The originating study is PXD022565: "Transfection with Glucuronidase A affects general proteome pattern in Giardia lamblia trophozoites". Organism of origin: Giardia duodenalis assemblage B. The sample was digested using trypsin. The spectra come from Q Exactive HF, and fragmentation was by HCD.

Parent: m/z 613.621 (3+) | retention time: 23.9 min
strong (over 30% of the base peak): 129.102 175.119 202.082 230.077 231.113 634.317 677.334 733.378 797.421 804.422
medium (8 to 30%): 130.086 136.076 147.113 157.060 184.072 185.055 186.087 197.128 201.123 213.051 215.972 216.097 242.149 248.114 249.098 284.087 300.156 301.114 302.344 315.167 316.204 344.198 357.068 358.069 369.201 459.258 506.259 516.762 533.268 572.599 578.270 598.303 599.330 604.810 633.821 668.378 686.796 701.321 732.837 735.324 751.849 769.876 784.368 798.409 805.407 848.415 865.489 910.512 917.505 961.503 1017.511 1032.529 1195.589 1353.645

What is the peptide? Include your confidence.
1. NDAGQSAYDIAVQHGHR	very high

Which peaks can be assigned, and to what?
202.082 a2 | 230.077 b2 | 804.422 y7 | 175.119 y1 | 634.317 y5 | 677.334 y12²⁺ | 733.378 y6 | 301.114 b3 | 1032.529 y9 | 769.876 y14²⁺ | 506.259 y4 | 136.076 immonium Y | 917.505 y8 | 805.407 y15²⁺ | 1195.589 y10 | 369.201 y3 | 598.303 y10²⁺ | 633.821 y11²⁺ | 516.762 y9²⁺ | 459.258 y8²⁺ | 300.156 internal DIA | 284.087 b3-NH3 | 186.087 internal GQ | 1353.645 y12 | 213.051 b2-NH3 | 216.097 internal QS

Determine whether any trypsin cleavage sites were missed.
It has none.

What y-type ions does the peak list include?
y1, y3, y4, y5, y6, y7, y8, y9, y10, y11, y12, y14 and y15.

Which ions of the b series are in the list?
b2 and b3.

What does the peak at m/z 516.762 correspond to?
m/z 516.762, ion y9²⁺, the last 9 residues (DIAVQHGHR), charge 2+.